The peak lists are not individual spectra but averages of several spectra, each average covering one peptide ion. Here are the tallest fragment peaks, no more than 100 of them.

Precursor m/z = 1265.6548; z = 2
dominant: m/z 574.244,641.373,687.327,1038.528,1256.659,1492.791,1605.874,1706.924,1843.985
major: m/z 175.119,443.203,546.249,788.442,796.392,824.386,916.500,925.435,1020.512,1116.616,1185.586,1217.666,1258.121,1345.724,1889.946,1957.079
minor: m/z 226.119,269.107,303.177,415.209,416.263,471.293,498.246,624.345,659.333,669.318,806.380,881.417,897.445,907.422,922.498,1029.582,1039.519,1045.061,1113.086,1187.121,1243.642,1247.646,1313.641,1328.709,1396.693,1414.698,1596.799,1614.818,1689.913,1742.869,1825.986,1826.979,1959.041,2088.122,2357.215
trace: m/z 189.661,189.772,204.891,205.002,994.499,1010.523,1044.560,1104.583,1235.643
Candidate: TGFHMLHTLFQTSLQFPQIQR [99%]
PTMs: none; Molecular formula: C116H176N32O30S; Bonds covered: 17 of 20; From protein: Fumarate reductase flavoprotein subunit (frdA, P00363); Taxon: Escherichia coli
Peak annotations:
ion	m/z
y(1)	175.119
internal-PQ	226.119
internal-HM	269.107
y(2)	303.177
a(4)	415.209
y(3)	416.263
b(4)	443.203
a(5)	546.249
b(5)	574.244
y(5)-NH3	624.345
y(5)	641.373
a(6)	659.333
b(6)-H2O	669.318
b(6)	687.327
y(6)	788.442
a(7)	796.392
b(7)-H2O	806.380
b(7)	824.386
a(8)	897.445
b(8)-H2O	907.422
y(7)	916.500
y(15)²⁺	922.498
b(8)	925.435
a(9)	1010.523
b(9)-H2O	1020.512
y(8)	1029.582
b(9)	1038.528
b(9) iso1	1039.519
y(17)²⁺	1044.560
y(17)²⁺ iso1	1045.061
y(18)-NH3²⁺	1104.583
y(18)²⁺	1113.086
y(9)	1116.616
b(10)	1185.586
y(10)	1217.666
p-H2O²⁺	1256.659
b(11)	1313.641
y(11)-NH3	1328.709
y(11)	1345.724
b(12)-H2O	1396.693
b(12)	1414.698
y(12)	1492.791
b(14)-H2O	1596.799
y(13)	1605.874
b(14)	1614.818
y(14)-NH3	1689.913
y(14)	1706.924
b(15)	1742.869
y(15)-H2O	1825.986
y(15)-H2O iso1	1826.979
y(15)	1843.985
b(16)	1889.946
y(16)	1957.079
y(17)	2088.122

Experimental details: Material from Escherichia coli was analysed. MS/MS fragmentation: HCD.